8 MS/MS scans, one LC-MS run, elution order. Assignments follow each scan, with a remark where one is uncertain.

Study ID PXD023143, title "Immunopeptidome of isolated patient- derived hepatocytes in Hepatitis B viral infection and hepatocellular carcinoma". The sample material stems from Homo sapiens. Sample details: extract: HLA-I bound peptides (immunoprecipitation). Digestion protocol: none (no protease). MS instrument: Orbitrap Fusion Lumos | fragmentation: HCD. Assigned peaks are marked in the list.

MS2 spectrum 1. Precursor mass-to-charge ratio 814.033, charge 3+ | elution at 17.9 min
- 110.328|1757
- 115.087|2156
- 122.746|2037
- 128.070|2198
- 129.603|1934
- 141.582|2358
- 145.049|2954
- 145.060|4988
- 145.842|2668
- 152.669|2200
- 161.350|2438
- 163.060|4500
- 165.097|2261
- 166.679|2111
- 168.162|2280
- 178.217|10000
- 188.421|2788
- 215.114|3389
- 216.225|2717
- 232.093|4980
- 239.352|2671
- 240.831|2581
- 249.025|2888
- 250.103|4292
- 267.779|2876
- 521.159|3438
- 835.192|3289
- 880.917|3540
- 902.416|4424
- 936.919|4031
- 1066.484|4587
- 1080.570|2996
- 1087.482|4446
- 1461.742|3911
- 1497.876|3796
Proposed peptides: none found
Measured neutral mass: 2439.077 Da

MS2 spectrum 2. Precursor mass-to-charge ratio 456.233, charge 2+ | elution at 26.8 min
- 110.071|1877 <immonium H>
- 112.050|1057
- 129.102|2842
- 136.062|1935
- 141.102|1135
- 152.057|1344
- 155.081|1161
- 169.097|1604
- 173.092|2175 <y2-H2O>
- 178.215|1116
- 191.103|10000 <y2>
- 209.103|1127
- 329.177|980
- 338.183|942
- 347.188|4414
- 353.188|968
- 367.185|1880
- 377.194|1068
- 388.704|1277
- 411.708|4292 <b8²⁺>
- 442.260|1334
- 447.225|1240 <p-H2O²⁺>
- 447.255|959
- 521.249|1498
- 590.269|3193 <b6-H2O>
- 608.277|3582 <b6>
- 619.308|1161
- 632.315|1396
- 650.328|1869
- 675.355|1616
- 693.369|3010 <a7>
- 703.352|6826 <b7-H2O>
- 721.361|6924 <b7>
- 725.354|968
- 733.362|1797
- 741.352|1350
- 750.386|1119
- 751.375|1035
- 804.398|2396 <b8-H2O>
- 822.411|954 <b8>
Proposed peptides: {"QPHSSALTA": "75%"}
Measured neutral mass: 910.451 Da

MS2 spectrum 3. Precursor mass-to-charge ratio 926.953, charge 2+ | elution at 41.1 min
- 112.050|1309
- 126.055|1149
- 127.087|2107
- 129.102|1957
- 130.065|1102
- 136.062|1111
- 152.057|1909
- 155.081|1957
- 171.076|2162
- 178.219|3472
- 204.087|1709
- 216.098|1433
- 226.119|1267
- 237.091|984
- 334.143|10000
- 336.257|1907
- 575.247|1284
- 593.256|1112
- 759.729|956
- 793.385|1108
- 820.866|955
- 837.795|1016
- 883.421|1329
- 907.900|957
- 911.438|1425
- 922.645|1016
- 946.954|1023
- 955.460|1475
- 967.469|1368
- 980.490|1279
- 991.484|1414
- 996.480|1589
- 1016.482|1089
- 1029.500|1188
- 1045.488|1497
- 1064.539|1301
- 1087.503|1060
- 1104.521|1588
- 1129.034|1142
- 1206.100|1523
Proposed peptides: no peptide assigned
Measured neutral mass: 1851.891 Da

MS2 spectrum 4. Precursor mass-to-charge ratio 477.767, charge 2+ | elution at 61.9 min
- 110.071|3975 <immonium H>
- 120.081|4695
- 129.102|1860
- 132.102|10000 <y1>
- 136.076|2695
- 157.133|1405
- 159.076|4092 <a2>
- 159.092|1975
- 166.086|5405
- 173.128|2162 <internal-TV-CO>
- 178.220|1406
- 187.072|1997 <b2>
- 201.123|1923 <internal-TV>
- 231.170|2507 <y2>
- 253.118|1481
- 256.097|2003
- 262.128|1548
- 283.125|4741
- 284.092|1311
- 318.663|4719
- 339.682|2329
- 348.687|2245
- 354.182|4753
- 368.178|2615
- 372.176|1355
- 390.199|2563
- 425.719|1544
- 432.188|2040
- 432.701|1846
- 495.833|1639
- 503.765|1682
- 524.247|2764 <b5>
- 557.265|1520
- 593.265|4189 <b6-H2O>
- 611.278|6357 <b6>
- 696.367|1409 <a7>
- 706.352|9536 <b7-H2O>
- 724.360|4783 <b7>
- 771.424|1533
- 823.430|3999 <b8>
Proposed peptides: {"DATVHSIVI": "90%"}
Protein match: Cell surface hyaluronidase CEMIP2 (CEMIP2, Q9UHN6) | Measured neutral mass: 953.519 Da | Order taken from the database: D1-A2, T3-H5

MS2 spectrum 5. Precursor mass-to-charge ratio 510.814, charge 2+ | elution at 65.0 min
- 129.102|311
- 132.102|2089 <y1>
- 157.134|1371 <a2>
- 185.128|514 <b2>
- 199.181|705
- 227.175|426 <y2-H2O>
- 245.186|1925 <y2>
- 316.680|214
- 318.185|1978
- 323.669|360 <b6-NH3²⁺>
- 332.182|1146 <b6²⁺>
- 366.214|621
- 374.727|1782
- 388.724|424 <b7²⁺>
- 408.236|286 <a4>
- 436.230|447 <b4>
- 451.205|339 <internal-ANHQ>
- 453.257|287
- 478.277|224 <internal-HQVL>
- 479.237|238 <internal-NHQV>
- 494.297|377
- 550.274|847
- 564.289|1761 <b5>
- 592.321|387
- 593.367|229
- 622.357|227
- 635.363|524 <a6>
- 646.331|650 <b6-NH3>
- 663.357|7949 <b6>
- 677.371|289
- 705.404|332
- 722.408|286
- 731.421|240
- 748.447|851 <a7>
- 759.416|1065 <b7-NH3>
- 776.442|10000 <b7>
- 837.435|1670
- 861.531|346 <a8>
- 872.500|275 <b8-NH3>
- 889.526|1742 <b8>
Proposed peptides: {"IANHQVLII": "95%"}
Protein match: Pre-mRNA-splicing factor ATP-dependent RNA helicase DHX16 (DHX16, O60231) | Measured neutral mass: 1019.613 Da | Order taken from the database: I1-A2, N3-H4

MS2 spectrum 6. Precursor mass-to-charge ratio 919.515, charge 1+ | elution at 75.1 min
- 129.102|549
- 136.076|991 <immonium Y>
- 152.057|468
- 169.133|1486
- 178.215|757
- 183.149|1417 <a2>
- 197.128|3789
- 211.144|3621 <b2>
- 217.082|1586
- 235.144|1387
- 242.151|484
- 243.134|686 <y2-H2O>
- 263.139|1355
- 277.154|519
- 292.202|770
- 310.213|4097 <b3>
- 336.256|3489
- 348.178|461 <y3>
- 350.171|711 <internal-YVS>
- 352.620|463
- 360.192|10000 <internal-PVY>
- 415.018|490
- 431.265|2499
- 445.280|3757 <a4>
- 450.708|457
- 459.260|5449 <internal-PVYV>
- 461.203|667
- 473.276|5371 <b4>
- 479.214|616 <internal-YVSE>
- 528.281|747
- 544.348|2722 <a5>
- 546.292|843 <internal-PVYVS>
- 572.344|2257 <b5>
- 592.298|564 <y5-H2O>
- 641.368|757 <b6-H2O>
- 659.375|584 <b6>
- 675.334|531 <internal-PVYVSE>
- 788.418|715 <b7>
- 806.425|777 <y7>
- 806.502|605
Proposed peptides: {"IPVYVSEI": "98%"}
Protein match: Solute carrier family 2, facilitated glucose transporter member 6 (SLC2A6, Q9UGQ3) | Measured neutral mass: 918.508 Da | Order taken from the database: none

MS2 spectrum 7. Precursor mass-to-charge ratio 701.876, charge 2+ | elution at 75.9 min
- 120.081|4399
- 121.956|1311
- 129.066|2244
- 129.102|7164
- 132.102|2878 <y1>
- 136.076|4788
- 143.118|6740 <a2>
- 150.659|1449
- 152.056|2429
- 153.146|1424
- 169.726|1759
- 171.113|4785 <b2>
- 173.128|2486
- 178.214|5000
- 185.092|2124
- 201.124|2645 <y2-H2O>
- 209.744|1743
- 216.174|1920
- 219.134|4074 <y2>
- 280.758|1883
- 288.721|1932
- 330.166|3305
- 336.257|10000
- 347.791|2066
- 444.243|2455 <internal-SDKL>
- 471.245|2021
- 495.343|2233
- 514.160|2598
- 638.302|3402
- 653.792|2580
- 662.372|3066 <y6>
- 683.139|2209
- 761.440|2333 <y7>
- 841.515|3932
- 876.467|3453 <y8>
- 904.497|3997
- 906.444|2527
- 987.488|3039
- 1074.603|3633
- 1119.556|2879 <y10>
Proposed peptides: {"GLLDQDVSDKLSL": "99%"}
Protein match: Phospholipid-transporting ATPase IC (ATP8B1, O43520) | Measured neutral mass: 1401.737 Da | Order taken from the database: G1-L2, D4-Q5, S8-L11

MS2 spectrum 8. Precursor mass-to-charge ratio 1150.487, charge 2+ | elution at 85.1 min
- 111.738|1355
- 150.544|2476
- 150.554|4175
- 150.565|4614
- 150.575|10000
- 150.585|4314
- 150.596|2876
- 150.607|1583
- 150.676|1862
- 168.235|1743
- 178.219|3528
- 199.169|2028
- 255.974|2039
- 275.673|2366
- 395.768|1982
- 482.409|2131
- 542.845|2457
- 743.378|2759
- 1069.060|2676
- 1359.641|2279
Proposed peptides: no peptide assigned
Measured neutral mass: 2298.959 Da